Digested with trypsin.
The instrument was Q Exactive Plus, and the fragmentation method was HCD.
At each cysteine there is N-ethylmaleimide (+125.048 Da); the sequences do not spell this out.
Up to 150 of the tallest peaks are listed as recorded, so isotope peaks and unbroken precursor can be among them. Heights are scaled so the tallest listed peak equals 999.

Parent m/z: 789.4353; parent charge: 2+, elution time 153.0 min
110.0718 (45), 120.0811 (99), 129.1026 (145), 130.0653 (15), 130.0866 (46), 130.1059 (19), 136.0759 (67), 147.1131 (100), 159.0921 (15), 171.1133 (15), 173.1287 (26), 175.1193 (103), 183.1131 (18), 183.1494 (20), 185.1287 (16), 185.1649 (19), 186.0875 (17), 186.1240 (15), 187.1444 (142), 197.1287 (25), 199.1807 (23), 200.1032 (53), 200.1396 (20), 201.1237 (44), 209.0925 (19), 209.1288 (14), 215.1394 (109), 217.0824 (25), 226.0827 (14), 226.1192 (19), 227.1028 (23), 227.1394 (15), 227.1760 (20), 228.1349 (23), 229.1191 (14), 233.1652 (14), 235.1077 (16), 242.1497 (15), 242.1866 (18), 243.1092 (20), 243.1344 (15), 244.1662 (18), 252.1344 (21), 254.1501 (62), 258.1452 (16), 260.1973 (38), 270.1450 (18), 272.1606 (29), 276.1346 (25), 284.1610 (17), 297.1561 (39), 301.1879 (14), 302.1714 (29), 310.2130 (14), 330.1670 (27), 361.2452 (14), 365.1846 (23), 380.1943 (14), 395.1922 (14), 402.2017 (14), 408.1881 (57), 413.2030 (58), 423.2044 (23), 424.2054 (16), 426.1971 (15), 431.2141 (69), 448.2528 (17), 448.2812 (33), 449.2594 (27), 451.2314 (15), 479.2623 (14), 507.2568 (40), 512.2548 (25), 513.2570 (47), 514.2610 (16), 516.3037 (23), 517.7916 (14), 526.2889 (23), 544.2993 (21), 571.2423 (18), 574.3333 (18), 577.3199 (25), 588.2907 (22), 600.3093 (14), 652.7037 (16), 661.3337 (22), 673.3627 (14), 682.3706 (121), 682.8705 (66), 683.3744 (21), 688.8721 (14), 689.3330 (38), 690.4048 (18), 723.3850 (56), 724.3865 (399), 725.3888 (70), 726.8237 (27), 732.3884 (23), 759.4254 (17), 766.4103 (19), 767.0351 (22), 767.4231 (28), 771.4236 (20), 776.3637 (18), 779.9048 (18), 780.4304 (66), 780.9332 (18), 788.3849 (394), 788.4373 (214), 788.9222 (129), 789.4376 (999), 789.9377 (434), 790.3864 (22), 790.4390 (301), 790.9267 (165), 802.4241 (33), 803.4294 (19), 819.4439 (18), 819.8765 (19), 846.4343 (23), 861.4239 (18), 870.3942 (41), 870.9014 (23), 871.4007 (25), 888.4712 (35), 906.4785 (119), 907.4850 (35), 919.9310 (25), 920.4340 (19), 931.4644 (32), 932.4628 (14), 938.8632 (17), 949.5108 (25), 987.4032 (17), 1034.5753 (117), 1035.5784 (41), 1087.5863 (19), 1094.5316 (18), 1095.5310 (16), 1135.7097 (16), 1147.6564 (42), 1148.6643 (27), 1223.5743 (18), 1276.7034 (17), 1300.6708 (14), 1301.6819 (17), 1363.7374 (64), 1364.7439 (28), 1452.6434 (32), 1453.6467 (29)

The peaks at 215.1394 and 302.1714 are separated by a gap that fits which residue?
The match is serine (S): gap 87.0320, residue mass 87.0320.

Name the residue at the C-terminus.
K, that is, lysine.

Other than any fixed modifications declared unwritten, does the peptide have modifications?
None to report.

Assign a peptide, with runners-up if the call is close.
TLSEIKSEIESTIK
Match probability: 99%

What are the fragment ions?
129.10: y1-18 | 130.09: y1-17 | 130.11: y1-18 13C | 147.11: y1 | 187.14: a2 | 197.13: b2-18 | 215.14: b2 | 242.19: y2-18 | 260.20: y2 | 284.16: b3-18 | 302.17: b3 | 330.17: LSE internal | 361.25: y3 | 413.20: b4-18 | 431.21: b4 | 448.28: y4 | 516.30: a5 | 517.79: y9(2+) | 526.29: b5-18 | 544.30: b5 | 574.33: y10(2+) | 577.32: y5 | 600.31: b11-18(2+) | 673.36: y12-18(2+) | 682.37: y12(2+) | 682.87: y12(2+) 13C | 683.37: y12(2+) 13C2 | 690.40: y6 | 759.43: b7 | 780.43: parent-18(2+) | 780.93: parent-18(2+) 13C | 789.44: parent(2+) | 789.94: parent(2+) 13C | 790.44: parent(2+) 13C2 | 802.42: y7-17 | 803.43: y7-17 13C | 819.44: y7 | 888.47: b8 | 906.48: y8 | 907.49: y8 13C | 1034.58: y9 | 1035.58: y9 13C | 1147.66: y10 | 1148.66: y10 13C | 1276.70: y11 | 1300.67: b12-18 | 1301.68: b12-18 13C | 1363.74: y12 | 1364.74: y12 13C

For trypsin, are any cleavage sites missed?
Yes; the enzyme missed 1, after K6.

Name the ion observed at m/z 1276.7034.
It is y11 at m/z 1276.7034: the last 11 residues (EIKSEIESTIK), charge 1+.